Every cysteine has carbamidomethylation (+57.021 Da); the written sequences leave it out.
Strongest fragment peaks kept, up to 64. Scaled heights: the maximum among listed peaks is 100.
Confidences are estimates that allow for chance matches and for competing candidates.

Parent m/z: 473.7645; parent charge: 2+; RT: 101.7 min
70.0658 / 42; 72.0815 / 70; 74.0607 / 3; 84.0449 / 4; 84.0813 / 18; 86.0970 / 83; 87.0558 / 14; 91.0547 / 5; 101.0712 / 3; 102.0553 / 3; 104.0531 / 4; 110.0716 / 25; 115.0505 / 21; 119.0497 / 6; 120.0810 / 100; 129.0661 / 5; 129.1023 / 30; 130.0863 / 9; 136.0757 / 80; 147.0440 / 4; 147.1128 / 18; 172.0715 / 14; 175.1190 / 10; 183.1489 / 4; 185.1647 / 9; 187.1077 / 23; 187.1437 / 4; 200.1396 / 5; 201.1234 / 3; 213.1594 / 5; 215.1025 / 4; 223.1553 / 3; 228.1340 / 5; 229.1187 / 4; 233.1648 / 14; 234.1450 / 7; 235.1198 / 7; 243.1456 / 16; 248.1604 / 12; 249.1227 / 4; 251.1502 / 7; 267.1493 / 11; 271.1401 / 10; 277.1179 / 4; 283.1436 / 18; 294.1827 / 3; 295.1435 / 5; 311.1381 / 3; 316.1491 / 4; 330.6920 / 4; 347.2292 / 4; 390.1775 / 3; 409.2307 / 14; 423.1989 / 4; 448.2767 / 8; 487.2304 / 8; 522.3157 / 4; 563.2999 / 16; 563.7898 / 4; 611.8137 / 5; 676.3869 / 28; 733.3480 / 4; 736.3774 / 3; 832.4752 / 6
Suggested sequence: [+43.0058]-AGVLDSLTK
Confidence: 0.85
Modified residues: carbamylation on the N-terminus; Monoisotopic mass: 945.5131 Da; Share of listed intensity explained: 43%; Neutral mass: 945.514 Da; Order not shown by the fragments: S6-L7
Explained peaks:
72.0815	immonium V
74.0607	immonium T
84.0813	immonium K-NH3
86.0970	immonium L/I
87.0558	a1
115.0505	b1
129.1023	y1-H2O
130.0863	y1-NH3
147.1128	y1
172.0715	b2
243.1456	a3
248.1604	y2
271.1401	b3
316.1491	LDS internal
448.2767	y4
563.2999	y5
676.3869	y6
832.4752	y8

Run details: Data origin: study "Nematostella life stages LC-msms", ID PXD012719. The material is from Nematostella vectensis. The sample was digested using trypsin. The instrument in this experiment was Q Exactive; ions were fragmented by HCD.